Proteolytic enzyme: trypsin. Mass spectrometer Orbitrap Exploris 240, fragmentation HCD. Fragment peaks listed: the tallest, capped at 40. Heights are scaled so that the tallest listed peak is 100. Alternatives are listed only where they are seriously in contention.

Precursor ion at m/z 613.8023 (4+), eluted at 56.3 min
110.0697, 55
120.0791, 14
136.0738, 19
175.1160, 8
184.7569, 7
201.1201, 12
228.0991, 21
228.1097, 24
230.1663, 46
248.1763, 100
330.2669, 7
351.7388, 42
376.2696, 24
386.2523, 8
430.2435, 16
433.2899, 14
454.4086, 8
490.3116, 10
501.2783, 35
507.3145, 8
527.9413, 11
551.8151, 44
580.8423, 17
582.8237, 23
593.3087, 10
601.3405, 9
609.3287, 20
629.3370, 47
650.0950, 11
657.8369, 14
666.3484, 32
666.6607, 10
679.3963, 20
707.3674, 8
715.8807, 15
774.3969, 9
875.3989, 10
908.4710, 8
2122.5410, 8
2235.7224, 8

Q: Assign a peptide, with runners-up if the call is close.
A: (+229.16)-EAAQMDM(+15.99)VNDGVEDLRGK(+229.16) (95%)

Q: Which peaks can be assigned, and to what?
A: b4 (629.34); intact tag (230.17); y8++ (551.82); y4++ (351.74); b3 (501.28); y10++ (666.35); y1 (376.27); y9++ (609.33); b2 (430.24); y11++ (715.88); y2 (433.29); y10-NH3++ (657.84); b6 (875.40); a4 (601.34); y11-NH3++ (707.37)